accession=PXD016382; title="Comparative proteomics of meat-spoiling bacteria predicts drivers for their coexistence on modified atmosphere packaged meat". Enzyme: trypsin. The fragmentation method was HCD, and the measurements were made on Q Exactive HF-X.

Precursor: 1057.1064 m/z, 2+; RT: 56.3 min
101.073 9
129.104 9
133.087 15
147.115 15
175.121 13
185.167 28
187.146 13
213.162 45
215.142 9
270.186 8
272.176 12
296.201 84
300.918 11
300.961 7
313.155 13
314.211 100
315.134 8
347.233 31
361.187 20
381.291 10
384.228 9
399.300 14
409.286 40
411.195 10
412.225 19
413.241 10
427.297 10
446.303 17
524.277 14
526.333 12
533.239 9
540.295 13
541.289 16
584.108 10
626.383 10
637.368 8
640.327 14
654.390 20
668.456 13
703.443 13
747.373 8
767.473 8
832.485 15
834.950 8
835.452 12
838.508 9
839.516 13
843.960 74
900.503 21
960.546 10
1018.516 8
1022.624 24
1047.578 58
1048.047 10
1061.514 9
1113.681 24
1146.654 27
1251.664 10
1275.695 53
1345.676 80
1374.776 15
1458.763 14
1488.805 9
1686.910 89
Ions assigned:
ion	m/z
y1 +K	147.115
y3 +TV	347.233
y4 +V	446.303
y7 +GTV	703.443
y8 +E	832.485
y9 +Q	960.546
y10 +S	1047.578
y11 +V	1146.654
y12 +E	1275.695
y13 +V	1374.776
y14 +N	1488.805
y16 +PT	1686.910
y16²⁺	843.960
y17²⁺ +L	900.503
b2 +VI	213.162
b3 +T	314.211
b4 +L	427.297
b8	838.508
y1-H2O	129.104
y16-H2O²⁺	834.950
y16-NH3²⁺	835.452
b3-H2O	296.201
b4-H2O	409.286
a2	185.167
a4	399.300
internal-IT-CO	187.146
internal-IT	215.142
internal-PTN	313.155
internal-QEG	315.134
internal-PTNV	412.225
internal-TLPT	413.241
Imm-Q	101.073
Rank 1: VITLPTNVEVSQEGTVVTVK, confident, 99%
Modified residues: none | Mass error: +14.4 ppm | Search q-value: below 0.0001 | Neutral mass: 2112.198 Da | Residues the ladder does not order: V1-I2, P5-T6, G14-V16, T18-V19
Looks chimeric with: LLQGELLPTEGTITIGDGER (2+), giving y1 175.121, y3 361.187, y5 533.239, b6 654.390, y7 747.373, b7 767.473, y13 1345.676, y14 1458.763